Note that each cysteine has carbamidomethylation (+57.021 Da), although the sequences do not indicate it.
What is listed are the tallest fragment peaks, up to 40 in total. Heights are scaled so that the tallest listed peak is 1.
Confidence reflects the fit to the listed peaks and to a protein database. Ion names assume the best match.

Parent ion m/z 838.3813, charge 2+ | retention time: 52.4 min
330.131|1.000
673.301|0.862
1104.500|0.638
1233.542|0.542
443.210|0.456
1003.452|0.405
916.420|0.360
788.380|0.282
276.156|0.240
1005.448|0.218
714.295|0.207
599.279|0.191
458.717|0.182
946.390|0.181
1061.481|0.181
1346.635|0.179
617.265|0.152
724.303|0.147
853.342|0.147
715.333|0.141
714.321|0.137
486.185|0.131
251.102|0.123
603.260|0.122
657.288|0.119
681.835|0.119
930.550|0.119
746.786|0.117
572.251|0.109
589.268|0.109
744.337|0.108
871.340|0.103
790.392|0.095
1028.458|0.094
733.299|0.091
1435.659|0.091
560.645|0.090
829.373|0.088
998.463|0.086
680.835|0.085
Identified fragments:
276.156	y2
330.131	b3
443.210	b4
458.717	y8++
572.251	b5
617.265	y5
673.301	b6
829.373	parent-H2O++
916.420	y8
946.390	b9
1003.452	y9
1104.500	y10
1233.542	y11
1346.635	y12
Likeliest peptide: [Acetyl]-SAELETSEGLDEPEK 0.99
Mods: acetylation on the N-terminus | Molecular formula: C69H110N16O32 | Calculated monoisotopic mass: 1674.7472 Da | Error: +0.5 ppm | Matched intensity: 61% | Bonds covered: 8 of 14 | Protein match: heme oxygenase (biliverdin-producing) (HMOX2, F1MTY9) | Location: 22-36 | Organism: Bos taurus

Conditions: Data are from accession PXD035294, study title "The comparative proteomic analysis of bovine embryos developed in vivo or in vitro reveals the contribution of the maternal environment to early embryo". Material from Bos taurus was analysed. Sample conditions: material: pool of 4 embryos; time: 4-6 cell stage. Proteolysis was carried out with trypsin. Measurements were performed with timsTOF as the instrument.